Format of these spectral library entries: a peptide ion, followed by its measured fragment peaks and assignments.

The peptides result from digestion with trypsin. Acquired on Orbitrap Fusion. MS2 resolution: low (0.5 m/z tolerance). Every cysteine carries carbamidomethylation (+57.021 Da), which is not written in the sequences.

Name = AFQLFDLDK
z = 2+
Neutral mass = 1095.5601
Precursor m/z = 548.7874
[191.1 19] [a2]
[219.1 34] [b2]
[347.2 42] [b3]
[430.8 26] [y7-H2O++]
[431.3 19]
[439.8 46] [y7++]
[440.3 19]
[460.3 40] [b4]
[490.3 41] [y4]
[513.4 19] [y8++]
[515.7 17]
[526.7 18]
[528.0 26]
[529.0 24]
[529.7 26]
[530.2 29]
[530.8 33]
[531.3 26]
[532.8 18]
[533.2 29]
[533.6 22]
[534.0 32]
[536.0 20]
[536.5 22]
[537.1 36]
[537.5 31]
[538.0 27]
[539.3 36]
[539.8 51] [parent-H2O++]
[540.3 50]
[585.4 76]
[586.5 18]
[607.4 24] [b5]
[637.4 87] [y5]
[638.4 33] [y5 isotope]
[750.4 100] [y6]
[751.5 41] [y6 isotope]
[861.5 21] [y7-NH3]
[878.5 90] [y7]
[879.5 42] [y7 isotope]
Estimated confidence: 0.99

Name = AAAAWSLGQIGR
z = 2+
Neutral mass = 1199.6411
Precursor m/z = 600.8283
[232.2 26] [y2]
[345.3 31] [y3]
[467.4 24]
[471.3 33] [b5]
[473.3 26] [y4]
[530.3 86] [y5]
[548.8 36]
[565.3 100] [y11++]
[565.7 76]
[566.1 32]
[566.5 50]
[573.9 29]
[574.3 47]
[574.8 45]
[575.4 38]
[579.3 32]
[579.8 34]
[580.2 27]
[582.8 23]
[583.3 37]
[584.4 24]
[585.0 29]
[585.5 30]
[585.9 23]
[588.5 33]
[589.0 32]
[589.5 35]
[591.3 67]
[591.8 56] [parent-H2O++]
[592.3 98]
[643.4 28] [y6]
[671.4 25] [b7]
[730.4 87] [y7]
[731.4 34] [y7 isotope]
[736.4 60]
[906.6 33]
[907.5 24]
[916.6 48] [y8]
[917.5 28] [y8 isotope]
[969.6 33] [b10]
Estimated confidence: 0.99